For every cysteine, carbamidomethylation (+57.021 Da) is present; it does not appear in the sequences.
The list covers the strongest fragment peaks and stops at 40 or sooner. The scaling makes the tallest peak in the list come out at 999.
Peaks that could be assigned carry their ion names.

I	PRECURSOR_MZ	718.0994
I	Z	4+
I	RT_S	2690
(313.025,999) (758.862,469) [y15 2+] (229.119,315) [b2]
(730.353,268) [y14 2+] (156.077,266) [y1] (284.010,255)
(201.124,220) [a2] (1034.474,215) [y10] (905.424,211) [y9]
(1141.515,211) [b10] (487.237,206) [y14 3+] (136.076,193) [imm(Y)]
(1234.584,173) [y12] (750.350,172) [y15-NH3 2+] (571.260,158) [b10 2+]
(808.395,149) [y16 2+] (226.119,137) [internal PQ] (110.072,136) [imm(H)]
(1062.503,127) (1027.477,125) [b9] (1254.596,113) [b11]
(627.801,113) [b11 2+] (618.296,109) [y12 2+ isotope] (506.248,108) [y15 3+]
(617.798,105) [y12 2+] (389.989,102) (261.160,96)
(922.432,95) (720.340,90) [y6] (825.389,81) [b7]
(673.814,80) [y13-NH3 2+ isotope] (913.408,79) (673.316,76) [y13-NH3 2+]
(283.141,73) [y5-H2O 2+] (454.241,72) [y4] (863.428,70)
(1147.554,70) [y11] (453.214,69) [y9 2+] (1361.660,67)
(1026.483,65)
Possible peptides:
* VEYPAHQAMNLVGPQSIEGGAHEGLQH, confident, 99%
Mods: none | Explained intensity: 71% | Protein's organism: Homo sapiens | Precursor neutral mass: 2868.368 Da | Stretches of unproven order: V1-E2, Y3-Q7, A8-M9, P14-Q15, G19-A21, H22-E23, G24-Q26

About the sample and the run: organism=Homo sapiens. Precursors were fragmented using HCD.